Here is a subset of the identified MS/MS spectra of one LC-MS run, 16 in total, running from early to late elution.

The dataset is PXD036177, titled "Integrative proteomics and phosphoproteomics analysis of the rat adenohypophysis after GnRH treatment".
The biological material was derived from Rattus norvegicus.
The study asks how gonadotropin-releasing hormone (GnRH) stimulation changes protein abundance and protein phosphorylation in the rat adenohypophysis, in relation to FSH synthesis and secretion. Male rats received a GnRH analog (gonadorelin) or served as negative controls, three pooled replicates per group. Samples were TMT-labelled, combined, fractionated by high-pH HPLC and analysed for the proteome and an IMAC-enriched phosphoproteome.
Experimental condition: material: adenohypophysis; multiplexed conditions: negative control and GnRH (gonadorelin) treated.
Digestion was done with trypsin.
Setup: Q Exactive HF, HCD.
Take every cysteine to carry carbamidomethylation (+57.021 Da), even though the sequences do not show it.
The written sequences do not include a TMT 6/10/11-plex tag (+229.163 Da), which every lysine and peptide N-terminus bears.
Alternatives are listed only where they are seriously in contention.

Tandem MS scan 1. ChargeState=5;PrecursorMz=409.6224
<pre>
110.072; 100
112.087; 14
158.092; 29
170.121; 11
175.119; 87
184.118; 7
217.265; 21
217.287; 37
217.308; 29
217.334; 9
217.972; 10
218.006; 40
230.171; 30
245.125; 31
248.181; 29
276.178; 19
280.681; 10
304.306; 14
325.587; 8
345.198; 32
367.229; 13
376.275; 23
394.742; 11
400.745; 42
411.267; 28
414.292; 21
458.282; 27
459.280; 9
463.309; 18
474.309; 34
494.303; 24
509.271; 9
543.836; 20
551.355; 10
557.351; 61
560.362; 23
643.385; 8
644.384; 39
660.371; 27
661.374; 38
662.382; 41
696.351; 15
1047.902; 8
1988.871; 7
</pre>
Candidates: {"HEEAIHAVACHPSK": "90%"}
Mass error: +1.5 ppm | Matched intensity: 22% | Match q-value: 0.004 | Order not shown by the fragments: E2-A4, I5-A7, V8-H11
Interpreted peaks: {"110.072": "immonium H", "184.118": "b1++", "230.171": "cleaved tag", "280.681": "y3++", "367.229": "b1+", "376.275": "y1+", "463.309": "y2+", "509.271": "b7++", "560.362": "y3+", "696.351": "b4+"}

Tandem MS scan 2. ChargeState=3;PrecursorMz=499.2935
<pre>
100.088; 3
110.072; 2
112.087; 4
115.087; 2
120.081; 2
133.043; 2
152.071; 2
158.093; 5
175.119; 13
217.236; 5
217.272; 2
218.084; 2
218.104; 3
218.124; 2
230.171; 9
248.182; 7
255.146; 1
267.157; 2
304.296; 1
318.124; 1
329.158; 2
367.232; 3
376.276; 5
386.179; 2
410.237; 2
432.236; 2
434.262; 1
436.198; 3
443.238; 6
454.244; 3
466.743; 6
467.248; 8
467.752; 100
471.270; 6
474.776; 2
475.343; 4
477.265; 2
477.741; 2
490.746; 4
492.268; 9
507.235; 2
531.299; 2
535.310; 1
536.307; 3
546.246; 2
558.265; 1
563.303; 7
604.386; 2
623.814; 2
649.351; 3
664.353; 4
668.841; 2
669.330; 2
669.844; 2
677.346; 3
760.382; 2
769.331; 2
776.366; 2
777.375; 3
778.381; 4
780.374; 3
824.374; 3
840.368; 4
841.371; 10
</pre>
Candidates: {"HPSVNQEVK": "90%"}
Mass error: +1.8 ppm | Matched intensity: 9% | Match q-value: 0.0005 | Order not shown by the fragments: P2-Q6
Interpreted peaks: {"110.072": "immonium H", "230.171": "cleaved tag", "267.157": "b3-H2O++", "367.232": "b1+", "376.276": "y1+", "475.343": "y2+", "604.386": "y3+"}

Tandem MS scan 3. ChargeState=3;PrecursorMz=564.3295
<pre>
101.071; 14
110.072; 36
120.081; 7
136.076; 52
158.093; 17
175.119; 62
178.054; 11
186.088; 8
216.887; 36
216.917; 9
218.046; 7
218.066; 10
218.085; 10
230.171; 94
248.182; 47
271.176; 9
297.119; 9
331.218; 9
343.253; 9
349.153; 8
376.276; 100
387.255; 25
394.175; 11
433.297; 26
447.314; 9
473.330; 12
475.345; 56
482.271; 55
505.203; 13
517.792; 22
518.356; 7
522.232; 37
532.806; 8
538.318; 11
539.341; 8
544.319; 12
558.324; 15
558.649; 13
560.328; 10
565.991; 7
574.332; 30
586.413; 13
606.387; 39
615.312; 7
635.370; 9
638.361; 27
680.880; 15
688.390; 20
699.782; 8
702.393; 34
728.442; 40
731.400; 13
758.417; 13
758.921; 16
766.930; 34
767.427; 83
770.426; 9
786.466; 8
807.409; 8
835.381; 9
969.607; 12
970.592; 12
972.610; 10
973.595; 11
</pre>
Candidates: {"TCKDAIQQLR": "99%"}
Mass error: +3.8 ppm | Matched intensity: 33% | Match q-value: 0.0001 | Order not shown by the fragments: C2-D4
Interpreted peaks: {"101.071": "immonium Q", "158.093": "y1-NH3+", "175.119": "y1+", "230.171": "cleaved tag", "271.176": "y2-NH3+", "331.218": "b1+", "482.271": "b4++", "517.792": "b5++", "544.319": "y4+", "558.324": "parent-H2O+++", "558.649": "parent-NH3+++", "574.332": "b6++", "638.361": "b7++", "680.880": "y9++", "702.393": "b8++", "728.442": "y6+"}

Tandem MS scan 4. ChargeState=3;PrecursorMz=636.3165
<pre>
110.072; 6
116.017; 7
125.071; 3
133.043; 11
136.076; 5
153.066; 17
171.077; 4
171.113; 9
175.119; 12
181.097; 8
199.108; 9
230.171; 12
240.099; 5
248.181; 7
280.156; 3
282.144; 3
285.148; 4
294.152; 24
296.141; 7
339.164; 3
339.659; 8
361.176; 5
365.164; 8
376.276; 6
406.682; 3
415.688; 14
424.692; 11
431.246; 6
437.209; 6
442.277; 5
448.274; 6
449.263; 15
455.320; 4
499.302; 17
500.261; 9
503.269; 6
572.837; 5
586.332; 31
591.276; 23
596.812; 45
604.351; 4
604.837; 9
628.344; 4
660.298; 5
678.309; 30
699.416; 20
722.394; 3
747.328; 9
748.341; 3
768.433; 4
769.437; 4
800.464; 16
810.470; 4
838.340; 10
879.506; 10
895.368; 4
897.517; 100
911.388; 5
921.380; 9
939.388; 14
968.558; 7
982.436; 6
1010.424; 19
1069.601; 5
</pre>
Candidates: {"GSGCSCTAPTLSGPVAR": "99%"}
Mass error: +1.9 ppm | Matched intensity: 59% | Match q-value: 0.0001 | Order not shown by the fragments: G1-G3, P14-A16
Interpreted peaks: {"133.043": "immonium C(cam)", "171.113": "internal-VA", "175.119": "y1+", "181.097": "internal-PT-H2O", "199.108": "internal-PT", "230.171": "cleaved tag", "431.246": "b3+", "442.277": "y4+", "449.263": "y9++", "499.302": "y5+", "586.332": "y6+", "591.276": "b4+", "660.298": "b5-H2O+", "678.309": "b5+", "699.416": "y7+", "800.464": "y8+", "838.340": "b6+", "879.506": "y9-H2O+", "897.517": "y9+", "911.388": "a7+", "921.380": "b7-H2O+", "939.388": "b7+", "968.558": "y10+", "982.436": "a8+", "1010.424": "b8+", "1069.601": "y11+"}

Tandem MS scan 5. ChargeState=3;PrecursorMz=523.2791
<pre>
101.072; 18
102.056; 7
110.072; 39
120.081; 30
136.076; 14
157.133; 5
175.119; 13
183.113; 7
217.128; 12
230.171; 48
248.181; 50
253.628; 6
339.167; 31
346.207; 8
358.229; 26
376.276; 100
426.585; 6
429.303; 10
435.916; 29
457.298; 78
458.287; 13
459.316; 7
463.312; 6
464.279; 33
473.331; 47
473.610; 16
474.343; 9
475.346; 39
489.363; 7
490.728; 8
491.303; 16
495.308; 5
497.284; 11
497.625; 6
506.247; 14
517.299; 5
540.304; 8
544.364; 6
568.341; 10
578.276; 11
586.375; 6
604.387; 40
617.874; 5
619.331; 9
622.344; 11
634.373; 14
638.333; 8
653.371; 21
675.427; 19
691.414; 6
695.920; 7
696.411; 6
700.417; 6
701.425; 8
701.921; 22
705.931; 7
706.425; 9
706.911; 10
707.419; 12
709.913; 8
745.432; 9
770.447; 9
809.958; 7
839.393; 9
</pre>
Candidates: {"EM(ox)LQAQMDK": "90%"}
Mass error: +0.2 ppm | Matched intensity: 21% | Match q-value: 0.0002 | Order not shown by the fragments: E1-M2, Q4-Q6
Interpreted peaks: {"101.072": "immonium Q", "102.056": "immonium E", "230.171": "cleaved tag", "376.276": "y1+", "491.303": "y2+", "506.247": "b2+", "619.331": "b3+", "622.344": "y3+"}

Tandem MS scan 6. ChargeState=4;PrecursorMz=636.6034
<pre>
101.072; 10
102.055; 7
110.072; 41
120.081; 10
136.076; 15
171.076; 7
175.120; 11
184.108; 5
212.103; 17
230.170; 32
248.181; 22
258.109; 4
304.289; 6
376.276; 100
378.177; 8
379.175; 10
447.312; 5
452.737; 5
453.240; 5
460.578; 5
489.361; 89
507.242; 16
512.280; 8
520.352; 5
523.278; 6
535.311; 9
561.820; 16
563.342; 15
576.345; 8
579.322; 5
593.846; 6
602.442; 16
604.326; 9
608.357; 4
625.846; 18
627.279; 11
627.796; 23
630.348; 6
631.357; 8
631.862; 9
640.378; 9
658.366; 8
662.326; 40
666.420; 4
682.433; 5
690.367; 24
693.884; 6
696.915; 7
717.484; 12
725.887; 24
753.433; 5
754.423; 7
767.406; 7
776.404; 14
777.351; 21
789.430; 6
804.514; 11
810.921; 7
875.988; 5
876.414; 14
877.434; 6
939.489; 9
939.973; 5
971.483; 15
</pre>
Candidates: {"M(ox)KDSSVQEATSTSDILK": "99%"}
Mass error: +3.0 ppm | Matched intensity: 48% | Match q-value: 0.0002 | Order not shown by the fragments: M1-K2, D3-S5, S11-T12
Interpreted peaks: {"101.072": "immonium Q", "102.055": "immonium E", "230.170": "cleaved tag", "258.109": "internal-QE", "376.276": "y1+", "453.240": "y15++++", "489.361": "y2+", "512.280": "b5++", "561.820": "b6++", "602.442": "y3+", "625.846": "b7++", "690.367": "b8++", "717.484": "y4+", "725.887": "b9++", "767.406": "b10-H2O++", "776.404": "b10++", "804.514": "y5+", "810.921": "b11-H2O++", "971.483": "b14++"}

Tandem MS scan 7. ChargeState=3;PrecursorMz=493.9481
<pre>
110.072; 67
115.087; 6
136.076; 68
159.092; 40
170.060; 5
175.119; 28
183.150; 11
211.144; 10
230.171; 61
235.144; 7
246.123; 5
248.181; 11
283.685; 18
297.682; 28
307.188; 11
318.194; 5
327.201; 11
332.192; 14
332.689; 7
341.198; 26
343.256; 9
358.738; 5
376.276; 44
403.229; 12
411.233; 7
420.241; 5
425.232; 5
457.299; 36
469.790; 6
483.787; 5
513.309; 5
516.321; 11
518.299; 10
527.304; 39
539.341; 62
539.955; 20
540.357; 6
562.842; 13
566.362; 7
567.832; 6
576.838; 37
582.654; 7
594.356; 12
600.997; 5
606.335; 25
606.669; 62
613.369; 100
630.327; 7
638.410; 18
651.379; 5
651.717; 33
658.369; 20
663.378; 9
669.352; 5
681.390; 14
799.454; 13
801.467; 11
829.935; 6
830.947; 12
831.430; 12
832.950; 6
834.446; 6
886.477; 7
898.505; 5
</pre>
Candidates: {"LNHSWPIVER": "99%"}
Mass error: +1.9 ppm | Matched intensity: 44% | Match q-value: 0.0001 | Order not shown by the fragments: V8-E9
Interpreted peaks: {"110.072": "immonium H", "159.092": "immonium W", "175.119": "y1+", "230.171": "cleaved tag", "297.682": "b3++", "307.188": "y5++", "332.192": "b4-H2O++", "332.689": "b4-NH3++", "341.198": "b4++", "343.256": "b1+", "403.229": "y3+", "425.232": "b5-H2O++", "457.299": "b2+", "516.321": "y4+", "566.362": "a3+", "594.356": "b3+", "613.369": "y5+", "663.378": "b4-H2O+", "681.390": "b4+", "799.454": "y6+", "886.477": "y7+"}

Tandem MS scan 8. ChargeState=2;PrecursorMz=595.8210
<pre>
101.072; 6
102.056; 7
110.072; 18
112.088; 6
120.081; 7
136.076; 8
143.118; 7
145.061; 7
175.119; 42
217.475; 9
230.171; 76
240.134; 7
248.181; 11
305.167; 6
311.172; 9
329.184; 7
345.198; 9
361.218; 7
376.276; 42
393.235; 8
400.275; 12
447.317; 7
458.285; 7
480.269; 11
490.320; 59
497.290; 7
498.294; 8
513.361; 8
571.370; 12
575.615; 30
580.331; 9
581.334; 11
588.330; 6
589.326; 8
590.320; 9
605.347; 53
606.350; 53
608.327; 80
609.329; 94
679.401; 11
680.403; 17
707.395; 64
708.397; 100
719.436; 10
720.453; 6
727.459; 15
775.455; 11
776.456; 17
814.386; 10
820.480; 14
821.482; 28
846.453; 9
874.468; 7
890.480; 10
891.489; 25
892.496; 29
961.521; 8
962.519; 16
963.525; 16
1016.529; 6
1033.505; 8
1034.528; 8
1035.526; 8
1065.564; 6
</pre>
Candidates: {"DLIWGSDR": "90%"}
Mass error: -1.7 ppm | Matched intensity: 13% | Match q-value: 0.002 | Order not shown by the fragments: W4-D7
Interpreted peaks: {"112.088": "immonium R-NH3", "175.119": "y1+", "230.171": "cleaved tag", "345.198": "b1+", "458.285": "b2+", "571.370": "b3+", "846.453": "y7+", "1016.529": "b7+"}

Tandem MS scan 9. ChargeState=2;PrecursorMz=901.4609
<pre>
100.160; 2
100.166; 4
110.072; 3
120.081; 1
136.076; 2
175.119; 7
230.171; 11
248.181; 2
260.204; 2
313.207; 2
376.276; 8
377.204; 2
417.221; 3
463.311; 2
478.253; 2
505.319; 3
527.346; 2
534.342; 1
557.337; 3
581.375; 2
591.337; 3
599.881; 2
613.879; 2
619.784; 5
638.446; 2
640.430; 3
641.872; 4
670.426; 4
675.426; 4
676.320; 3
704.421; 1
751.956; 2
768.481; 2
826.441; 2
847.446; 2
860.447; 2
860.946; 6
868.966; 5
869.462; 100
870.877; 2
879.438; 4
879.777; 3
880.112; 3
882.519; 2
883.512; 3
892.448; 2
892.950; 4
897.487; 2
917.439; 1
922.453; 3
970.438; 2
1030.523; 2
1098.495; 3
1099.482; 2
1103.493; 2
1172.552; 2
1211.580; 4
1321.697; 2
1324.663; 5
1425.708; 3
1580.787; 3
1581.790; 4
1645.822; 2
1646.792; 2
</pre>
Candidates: {"M(ox)TILQNYFEQNR": "99%"}
Mass error: +2.3 ppm | Matched intensity: 57% | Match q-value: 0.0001 | Order not shown by the fragments: N6-E9, Q10-N11
Interpreted peaks: {"120.081": "immonium F", "136.076": "immonium Y", "175.119": "y1+", "230.171": "cleaved tag", "377.204": "b1+", "417.221": "y3+", "478.253": "b2+", "591.337": "b3+", "704.421": "b4+", "768.481": "b5-CH4SO+", "869.462": "parent-CH4SO++", "882.519": "b6-CH4SO+", "892.448": "parent-H2O++", "892.950": "parent-NH3++", "970.438": "y7+", "1098.495": "y8+", "1211.580": "y9+", "1321.697": "b9-CH4SO+", "1324.663": "y10+", "1425.708": "y11+"}

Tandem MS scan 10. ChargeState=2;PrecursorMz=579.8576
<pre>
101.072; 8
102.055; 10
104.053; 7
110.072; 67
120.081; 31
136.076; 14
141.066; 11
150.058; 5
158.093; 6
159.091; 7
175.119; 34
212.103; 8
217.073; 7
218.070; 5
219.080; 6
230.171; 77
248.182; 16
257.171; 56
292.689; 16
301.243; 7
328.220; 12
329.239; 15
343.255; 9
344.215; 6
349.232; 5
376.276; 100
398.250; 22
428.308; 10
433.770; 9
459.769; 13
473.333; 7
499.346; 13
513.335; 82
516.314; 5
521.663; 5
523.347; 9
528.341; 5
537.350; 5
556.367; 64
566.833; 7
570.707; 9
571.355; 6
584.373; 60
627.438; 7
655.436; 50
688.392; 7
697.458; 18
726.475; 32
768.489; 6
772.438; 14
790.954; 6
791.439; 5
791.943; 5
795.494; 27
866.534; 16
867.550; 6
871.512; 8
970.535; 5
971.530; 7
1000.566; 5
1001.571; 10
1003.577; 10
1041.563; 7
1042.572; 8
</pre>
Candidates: {"NVLSEVLR": "90%"}
Mass error: +3.0 ppm | Matched intensity: 20% | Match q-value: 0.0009 | Order not shown by the fragments: V2-L3
Interpreted peaks: {"102.055": "immonium E", "158.093": "y1-NH3+", "175.119": "y1+", "230.171": "cleaved tag", "344.215": "b1+", "516.314": "y4+", "556.367": "b3+", "772.438": "b5+", "871.512": "b6+"}

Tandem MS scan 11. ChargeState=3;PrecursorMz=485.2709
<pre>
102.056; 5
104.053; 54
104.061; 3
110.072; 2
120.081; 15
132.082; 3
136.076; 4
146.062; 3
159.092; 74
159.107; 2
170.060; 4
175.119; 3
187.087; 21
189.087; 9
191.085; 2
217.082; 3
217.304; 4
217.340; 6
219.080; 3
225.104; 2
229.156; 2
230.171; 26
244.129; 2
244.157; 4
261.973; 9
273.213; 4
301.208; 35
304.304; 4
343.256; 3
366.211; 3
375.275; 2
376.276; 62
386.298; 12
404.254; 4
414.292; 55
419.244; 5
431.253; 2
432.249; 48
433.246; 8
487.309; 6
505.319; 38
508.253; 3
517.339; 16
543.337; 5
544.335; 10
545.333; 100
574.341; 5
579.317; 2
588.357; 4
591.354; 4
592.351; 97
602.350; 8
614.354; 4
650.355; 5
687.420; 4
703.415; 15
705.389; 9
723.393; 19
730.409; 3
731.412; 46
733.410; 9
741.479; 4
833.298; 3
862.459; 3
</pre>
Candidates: {"AMLWMSEK": "99%"}
Mass error: +2.3 ppm | Matched intensity: 73% | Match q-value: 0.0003 | Order not shown by the fragments: none
Interpreted peaks: {"102.056": "immonium E", "104.053": "immonium M", "159.092": "immonium W", "189.087": "internal-SE-CO", "191.085": "internal-MS-CO", "217.082": "internal-SE", "219.080": "internal-MS", "230.171": "cleaved tag", "244.157": "y2-H2O++", "273.213": "a1+", "301.208": "b1+", "376.276": "y1+", "404.254": "a2+", "432.249": "b2+", "487.309": "y2-H2O+", "505.319": "y2+", "517.339": "a3+", "545.333": "b3+", "574.341": "y3-H2O+", "592.351": "y3+", "703.415": "a4+", "723.393": "y4+", "731.412": "b4+", "862.459": "b5+"}

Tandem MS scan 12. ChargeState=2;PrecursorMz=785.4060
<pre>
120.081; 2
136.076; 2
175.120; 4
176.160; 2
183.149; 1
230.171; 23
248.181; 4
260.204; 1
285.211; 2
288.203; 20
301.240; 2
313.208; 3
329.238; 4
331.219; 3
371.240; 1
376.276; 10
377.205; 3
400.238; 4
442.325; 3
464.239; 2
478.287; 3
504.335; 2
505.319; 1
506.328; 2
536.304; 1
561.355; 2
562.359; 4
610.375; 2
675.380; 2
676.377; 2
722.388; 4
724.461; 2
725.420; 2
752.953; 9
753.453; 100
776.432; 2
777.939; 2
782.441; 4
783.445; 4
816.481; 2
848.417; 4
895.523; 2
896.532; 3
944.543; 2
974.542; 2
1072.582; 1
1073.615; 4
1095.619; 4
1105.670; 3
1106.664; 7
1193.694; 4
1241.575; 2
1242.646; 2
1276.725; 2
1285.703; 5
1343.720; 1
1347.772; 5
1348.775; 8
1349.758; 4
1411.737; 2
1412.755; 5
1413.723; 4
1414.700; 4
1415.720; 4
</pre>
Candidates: {"VLCMDWCK": "90%"}
Mass error: +3.5 ppm | Matched intensity: 16% | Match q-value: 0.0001 | Order not shown by the fragments: C3-D5
Interpreted peaks: {"230.171": "cleaved tag", "301.240": "a1+", "329.238": "b1+", "376.276": "y1+", "442.325": "b2+", "536.304": "y2+", "722.388": "y3+", "848.417": "b5+", "1241.575": "y7+"}

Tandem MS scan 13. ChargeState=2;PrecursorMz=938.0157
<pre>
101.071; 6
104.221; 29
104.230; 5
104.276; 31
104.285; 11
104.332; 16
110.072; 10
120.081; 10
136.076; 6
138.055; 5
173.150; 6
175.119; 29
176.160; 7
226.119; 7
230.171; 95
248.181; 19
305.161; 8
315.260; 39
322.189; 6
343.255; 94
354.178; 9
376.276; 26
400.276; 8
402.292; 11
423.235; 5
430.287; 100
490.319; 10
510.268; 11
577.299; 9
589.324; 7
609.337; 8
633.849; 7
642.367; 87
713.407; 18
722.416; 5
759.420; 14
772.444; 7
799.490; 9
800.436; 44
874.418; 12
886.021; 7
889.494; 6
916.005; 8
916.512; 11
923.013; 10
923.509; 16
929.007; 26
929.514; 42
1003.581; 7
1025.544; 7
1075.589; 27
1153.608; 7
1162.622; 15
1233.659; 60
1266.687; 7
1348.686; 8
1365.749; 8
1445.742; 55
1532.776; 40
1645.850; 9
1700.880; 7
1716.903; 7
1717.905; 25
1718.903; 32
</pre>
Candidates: {"LSPDASPQQLVSTFR": "99%"}
Mass error: +3.6 ppm | Matched intensity: 70% | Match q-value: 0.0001 | Order not shown by the fragments: P7-Q8
Interpreted peaks: {"101.071": "immonium Q", "120.081": "immonium F", "175.119": "y1+", "226.119": "internal-PQ", "230.171": "cleaved tag", "305.161": "y2-NH3+", "315.260": "a1+", "322.189": "y2+", "343.255": "b1+", "354.178": "internal-PQQ", "402.292": "a2+", "423.235": "y3+", "430.287": "b2+", "510.268": "y4+", "609.337": "y5+", "642.367": "b4+", "713.407": "b5+", "722.416": "y6+", "772.444": "a6+", "800.436": "b6+", "929.007": "parent-H2O++", "929.514": "parent-H2O++ M+1", "1025.544": "b8+", "1075.589": "y9+", "1153.608": "b9+", "1162.622": "y10+", "1233.659": "y11+", "1266.687": "b10+", "1348.686": "y12+", "1365.749": "b11+", "1445.742": "y13+", "1532.776": "y14+"}

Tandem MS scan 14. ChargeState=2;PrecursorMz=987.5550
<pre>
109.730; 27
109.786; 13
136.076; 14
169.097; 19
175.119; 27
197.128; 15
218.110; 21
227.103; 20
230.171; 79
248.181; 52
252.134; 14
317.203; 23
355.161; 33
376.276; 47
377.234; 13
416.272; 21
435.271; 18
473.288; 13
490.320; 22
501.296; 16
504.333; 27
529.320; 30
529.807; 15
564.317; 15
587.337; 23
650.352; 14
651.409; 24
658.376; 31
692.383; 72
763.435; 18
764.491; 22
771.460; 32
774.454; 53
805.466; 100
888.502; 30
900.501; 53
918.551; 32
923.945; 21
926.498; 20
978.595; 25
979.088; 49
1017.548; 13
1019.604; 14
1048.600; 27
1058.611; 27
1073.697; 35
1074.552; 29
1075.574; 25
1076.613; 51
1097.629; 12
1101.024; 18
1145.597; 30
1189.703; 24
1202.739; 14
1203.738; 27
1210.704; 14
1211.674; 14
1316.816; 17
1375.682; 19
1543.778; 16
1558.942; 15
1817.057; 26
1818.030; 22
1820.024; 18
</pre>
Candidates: {"FICIYPAYLNNK": "90%"}
Mass error: +5.3 ppm | Matched intensity: 18% | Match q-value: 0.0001 | Order not shown by the fragments: P6-N11
Interpreted peaks: {"136.076": "immonium Y", "230.171": "cleaved tag", "376.276": "y1+", "377.234": "b1+", "473.288": "y2-NH3+", "490.320": "b2+", "587.337": "y3-NH3+", "650.352": "b3+", "763.435": "b4+", "926.498": "b5+", "1048.600": "y7+", "1211.674": "y8+"}

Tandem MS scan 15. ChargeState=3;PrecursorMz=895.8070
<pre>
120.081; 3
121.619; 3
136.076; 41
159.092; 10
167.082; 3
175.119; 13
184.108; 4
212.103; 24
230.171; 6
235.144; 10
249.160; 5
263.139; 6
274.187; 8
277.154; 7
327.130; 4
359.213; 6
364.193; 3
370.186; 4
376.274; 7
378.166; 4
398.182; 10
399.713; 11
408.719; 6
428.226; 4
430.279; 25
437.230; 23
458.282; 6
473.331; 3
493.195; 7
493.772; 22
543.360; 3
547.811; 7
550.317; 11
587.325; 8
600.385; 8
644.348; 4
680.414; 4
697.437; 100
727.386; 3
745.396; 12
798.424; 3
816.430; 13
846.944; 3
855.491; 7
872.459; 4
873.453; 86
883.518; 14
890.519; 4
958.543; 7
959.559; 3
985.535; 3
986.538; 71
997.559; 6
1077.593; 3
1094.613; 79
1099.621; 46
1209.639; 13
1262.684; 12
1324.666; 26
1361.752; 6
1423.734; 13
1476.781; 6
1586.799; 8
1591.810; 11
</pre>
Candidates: {"EVEGTAGLLYVDDPNWPGIGVVR": "99%"}
Mass error: -0.8 ppm | Matched intensity: 86% | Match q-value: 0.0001 | Order not shown by the fragments: G20-V21
Interpreted peaks: {"136.076": "immonium Y", "159.092": "immonium W", "175.119": "y1+", "184.108": "internal-PN-CO", "212.103": "internal-PN", "230.171": "cleaved tag", "235.144": "internal-YV-CO", "249.160": "internal-LY-CO", "263.139": "internal-YV", "274.187": "y2+", "277.154": "internal-LY", "327.130": "internal-DPN", "359.213": "b1+", "378.166": "internal-YVD", "398.182": "internal-PNW", "430.279": "y4+", "458.282": "b2+", "493.195": "internal-YVDD", "543.360": "y5+", "547.811": "y10++", "587.325": "b3+", "600.385": "y6+", "644.348": "b4+", "680.414": "y7-NH3+", "697.437": "y7+", "727.386": "b5-H2O+", "745.396": "b5+", "798.424": "b6-H2O+", "816.430": "b6+", "873.453": "b7+", "883.518": "y8+", "958.543": "a8+", "986.538": "b8+", "997.559": "y9+", "1077.593": "y10-NH3+", "1094.613": "y10+", "1099.621": "b9+", "1209.639": "y11+", "1262.684": "b10+", "1324.666": "y12+", "1361.752": "b11+", "1423.734": "y13+", "1476.781": "b12+", "1586.799": "y14+", "1591.810": "b13+"}

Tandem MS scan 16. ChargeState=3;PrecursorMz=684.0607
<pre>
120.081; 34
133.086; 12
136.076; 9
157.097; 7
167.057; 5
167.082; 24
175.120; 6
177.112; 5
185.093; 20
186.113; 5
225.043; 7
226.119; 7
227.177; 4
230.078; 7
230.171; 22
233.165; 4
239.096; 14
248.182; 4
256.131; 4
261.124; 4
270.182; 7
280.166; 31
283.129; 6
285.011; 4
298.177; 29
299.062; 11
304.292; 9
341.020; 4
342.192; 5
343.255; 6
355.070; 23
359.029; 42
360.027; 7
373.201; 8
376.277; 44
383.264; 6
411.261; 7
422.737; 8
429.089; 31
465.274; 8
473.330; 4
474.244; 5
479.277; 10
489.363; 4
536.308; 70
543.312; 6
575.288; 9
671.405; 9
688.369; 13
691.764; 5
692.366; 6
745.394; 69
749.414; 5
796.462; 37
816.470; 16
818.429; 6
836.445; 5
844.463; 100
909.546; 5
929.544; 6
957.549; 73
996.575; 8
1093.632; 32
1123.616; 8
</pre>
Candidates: {"EDTLGVLPSLLFCK": "99%"}
Mass error: +0.8 ppm | Matched intensity: 68% | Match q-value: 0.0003 | Order not shown by the fragments: E1-D2
Interpreted peaks: {"120.081": "immonium F", "157.097": "internal-GV", "167.082": "internal-PS-H2O", "185.093": "internal-PS", "227.177": "internal-LL", "230.171": "cleaved tag", "270.182": "internal-LGV", "280.166": "internal-LPS-H2O", "298.177": "internal-LPS", "342.192": "y3++", "376.277": "y1+", "383.264": "internal-LGVL", "411.261": "internal-LPSL", "474.244": "b2+", "536.308": "y2+", "575.288": "b3+", "688.369": "b4+", "745.394": "b5+", "796.462": "y4+", "816.470": "a6+", "844.463": "b6+", "909.546": "y5+", "957.549": "b7+", "996.575": "y6+", "1093.632": "y7+", "1123.616": "b9-H2O+"}